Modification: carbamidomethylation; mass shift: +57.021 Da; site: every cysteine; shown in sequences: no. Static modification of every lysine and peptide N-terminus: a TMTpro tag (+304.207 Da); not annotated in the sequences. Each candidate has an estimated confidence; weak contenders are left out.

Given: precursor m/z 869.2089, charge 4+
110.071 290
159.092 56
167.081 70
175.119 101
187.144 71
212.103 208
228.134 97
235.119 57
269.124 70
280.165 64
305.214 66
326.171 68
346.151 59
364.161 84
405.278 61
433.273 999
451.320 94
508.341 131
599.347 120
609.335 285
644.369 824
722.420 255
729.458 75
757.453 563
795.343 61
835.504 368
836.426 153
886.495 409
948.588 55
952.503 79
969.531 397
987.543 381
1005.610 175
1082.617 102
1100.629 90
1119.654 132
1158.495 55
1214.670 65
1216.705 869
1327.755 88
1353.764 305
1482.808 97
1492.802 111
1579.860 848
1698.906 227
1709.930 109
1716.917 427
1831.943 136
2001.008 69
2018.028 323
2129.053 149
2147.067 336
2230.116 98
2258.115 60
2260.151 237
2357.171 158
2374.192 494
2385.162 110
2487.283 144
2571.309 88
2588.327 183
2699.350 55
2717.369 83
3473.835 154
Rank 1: QPNLETINLEWDHPEHPNGILIGYTLR
Confidence: confident
PTMs: only the fixed ones
Molecular formula: C151[13C]7H242N40[15N]2O46
Monoisotopic mass: 3472.8064 Da
Precursor mass error: +0.0 ppm
Intensity explained: 90%
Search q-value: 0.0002
Taxon: Rattus norvegicus
Observed mass: 3472.806 Da
Order not shown by the fragments: P2-N3, G23-L26
Identified fragments: y1 175.119, y5 609.335, y6 722.420, y7 835.504, y8 948.588, y9 1005.610, y10 1119.654, y11 1216.705, y12 1353.764, y13 1482.808, y14 1579.860, y15 1716.917, y16 1831.943, y17 2018.028, y18 2147.067, y19 2260.151, y20 2374.192, y21 2487.283, y22 2588.327, y23 2717.369, b1 433.273, b3 644.369, b4 757.453, b5 886.495, b6 987.543, b7 1100.629, b8 1214.670, b9 1327.755, b16 2258.115, y15-H2O 1698.906, y17-NH3 2001.008, y18-H2O 2129.053, y20-NH3 2357.171, y22-NH3 2571.309, y23-H2O 2699.350, b6-H2O 969.531, b7-H2O 1082.617, a1 405.278, a4 729.458, a16 2230.116, precursor 3473.835, internal PN 212.103, internal NL 228.134, internal HP 235.119, internal PNG 269.124, internal HPE-H2O 346.151, internal HPE 364.161, Imm-H 110.071, Imm-W 159.092, intact tag 305.214

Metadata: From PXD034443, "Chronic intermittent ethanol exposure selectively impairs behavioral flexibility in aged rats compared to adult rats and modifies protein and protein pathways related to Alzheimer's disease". Sampled organism(s): Rattus norvegicus. Sample details: material: hippocampus; time: aged (70 weeks old at start); tmt mix: ethanol gavage and water gavage rats; fraction: 24. Enzyme: trypsin. Measured on Q Exactive HF.